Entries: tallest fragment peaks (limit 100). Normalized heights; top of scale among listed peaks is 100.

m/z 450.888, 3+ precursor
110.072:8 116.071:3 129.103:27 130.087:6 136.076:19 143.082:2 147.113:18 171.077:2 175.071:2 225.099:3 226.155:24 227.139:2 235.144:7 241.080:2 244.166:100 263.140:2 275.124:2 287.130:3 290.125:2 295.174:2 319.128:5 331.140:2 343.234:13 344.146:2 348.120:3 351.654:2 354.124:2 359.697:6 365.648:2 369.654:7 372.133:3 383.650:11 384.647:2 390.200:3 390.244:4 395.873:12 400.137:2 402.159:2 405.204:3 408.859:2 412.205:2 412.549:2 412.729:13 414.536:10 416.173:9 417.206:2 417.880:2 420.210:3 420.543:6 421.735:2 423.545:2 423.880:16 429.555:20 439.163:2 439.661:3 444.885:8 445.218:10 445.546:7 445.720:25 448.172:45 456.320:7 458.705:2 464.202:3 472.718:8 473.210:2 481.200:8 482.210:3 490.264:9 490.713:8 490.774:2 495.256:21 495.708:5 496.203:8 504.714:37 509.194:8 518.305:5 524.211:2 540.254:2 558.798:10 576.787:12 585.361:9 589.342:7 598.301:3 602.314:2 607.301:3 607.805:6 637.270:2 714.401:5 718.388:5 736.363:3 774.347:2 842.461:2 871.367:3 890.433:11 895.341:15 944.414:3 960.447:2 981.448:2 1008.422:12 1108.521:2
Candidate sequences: {"M[+15.9949]SHHQEELVPK": "very strong, 99%"}
Mods: oxidation on M1; Chemical formula: C57H91N17O19S; Monoisotopic mass: 1349.6398 Da; Backbone bonds with an ion: 10 of 10; Measured neutral mass: 1349.642 Da
Ions assigned:
  110.072 immonium H
  129.103 y1-H2O
  130.087 y1-NH3
  147.113 y1
  171.077 b2-CH4SO
  225.099 internal SH
  226.155 y2-H2O
  227.139 y2-NH3
  244.166 y2
  275.124 internal HH
  319.128 b5++
  343.234 y3
  354.124 b3-H2O
  372.133 b3
  383.650 b6++
  412.729 y7-H2O++
  421.735 y7++
  429.555 precursor-CH4SO+++
  439.163 b7-H2O++
  439.661 b7-NH3++
  444.885 precursor-H2O+++
  445.218 precursor-H2O+++ isotope
  448.172 b7++
  456.320 y4
  481.200 a4
  490.264 y8++
  495.708 b8-H2O++
  496.203 b8-NH3++
  504.714 b8++
  509.194 b4
  524.211 internal HQEE
  558.798 y9++
  585.361 y5
  602.314 y10++
  714.401 y6
  842.461 y7
  895.341 b7
  1008.422 b8

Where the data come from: Taxonomy: Homo sapiens. Fragmentation technique: HCD.